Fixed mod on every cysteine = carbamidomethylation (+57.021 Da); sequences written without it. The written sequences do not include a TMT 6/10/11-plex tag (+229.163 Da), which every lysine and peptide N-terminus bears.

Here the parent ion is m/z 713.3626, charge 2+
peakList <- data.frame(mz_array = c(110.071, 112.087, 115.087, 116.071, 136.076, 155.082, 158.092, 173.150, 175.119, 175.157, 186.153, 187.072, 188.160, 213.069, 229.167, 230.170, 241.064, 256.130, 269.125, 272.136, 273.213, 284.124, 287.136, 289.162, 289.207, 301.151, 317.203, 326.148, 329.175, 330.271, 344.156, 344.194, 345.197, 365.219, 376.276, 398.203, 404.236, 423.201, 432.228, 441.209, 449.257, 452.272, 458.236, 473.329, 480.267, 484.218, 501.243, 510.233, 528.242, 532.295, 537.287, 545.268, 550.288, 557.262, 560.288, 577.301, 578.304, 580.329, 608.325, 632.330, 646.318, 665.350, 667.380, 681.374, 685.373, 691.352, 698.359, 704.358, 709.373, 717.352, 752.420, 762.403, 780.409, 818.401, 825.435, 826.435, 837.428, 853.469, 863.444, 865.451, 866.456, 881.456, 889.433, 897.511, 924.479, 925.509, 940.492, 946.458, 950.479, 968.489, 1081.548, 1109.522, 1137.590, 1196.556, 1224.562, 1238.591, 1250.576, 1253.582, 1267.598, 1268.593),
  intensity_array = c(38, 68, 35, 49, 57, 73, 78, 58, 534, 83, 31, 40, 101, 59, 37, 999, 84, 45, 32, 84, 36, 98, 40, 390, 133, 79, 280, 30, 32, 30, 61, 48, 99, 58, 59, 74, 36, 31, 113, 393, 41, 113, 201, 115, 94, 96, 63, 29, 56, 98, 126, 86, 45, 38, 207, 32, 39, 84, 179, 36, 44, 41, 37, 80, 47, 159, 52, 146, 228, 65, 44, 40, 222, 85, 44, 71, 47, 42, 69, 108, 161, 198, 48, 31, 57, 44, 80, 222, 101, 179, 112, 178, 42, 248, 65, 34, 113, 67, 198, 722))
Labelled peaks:
175.119: y1 +R
458.236: y4 +PGE
545.268: y5 +S
646.318: y6 +T
717.352: y7 +A
818.401: y8 +T
889.433: y9 +A
946.458: y10 +G
1109.522: y11 +Y
317.203: b1 +S
480.267: b2 +Y
537.287: b3 +G
608.325: b4 +A
709.373: b5 +T
780.409: b6 +A
881.456: b7 +T
968.489: b8 +S
158.092: y1-NH3
287.136: y2-NH3
344.156: y3-NH3
441.209: y4-NH3
528.242: y5-NH3
762.403: b6-H2O
863.444: b7-H2O
950.479: b8-H2O
289.207: a1
452.272: a2
580.329: a4
681.374: a5
752.420: a6
940.492: a8
704.358: parent-H2O++
284.124: int(PGE)
301.151: int(GATA)
112.087: imm R-NH3
136.076: imm Y
230.170: cleaved tag
What it could be:
  SYGATATSPGER | 99%
Molecular formula: C57[13C]4H97N16[15N]O22
Mass error: +0.6 ppm
Intensity explained: 52%
Cleavages seen: 9 of 11
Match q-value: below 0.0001
Protein match: Adenosine 3'-phospho 5'-phosphosulfate transporter 1 (SLC35B2, Q8TB61)
Measured neutral mass: 1424.711 Da
Order not shown by the fragments: P9-E11

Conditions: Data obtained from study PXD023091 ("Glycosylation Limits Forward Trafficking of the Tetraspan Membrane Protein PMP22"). The analysed material came from Homo sapiens. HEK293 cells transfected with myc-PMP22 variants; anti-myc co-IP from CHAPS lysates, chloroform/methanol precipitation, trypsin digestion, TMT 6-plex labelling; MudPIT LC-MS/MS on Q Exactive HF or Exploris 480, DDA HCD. The sample: strain: HEK293; material: cell lysate; treatment: anti-myc co-immunoprecipitation (PMP22 bait); extract: anti-myc immunoprecipitate; method: TMT 6-plex, MudPIT LC-MS/MS. Proteins were proteolysed with trypsin. Note that fragmentation was by HCD.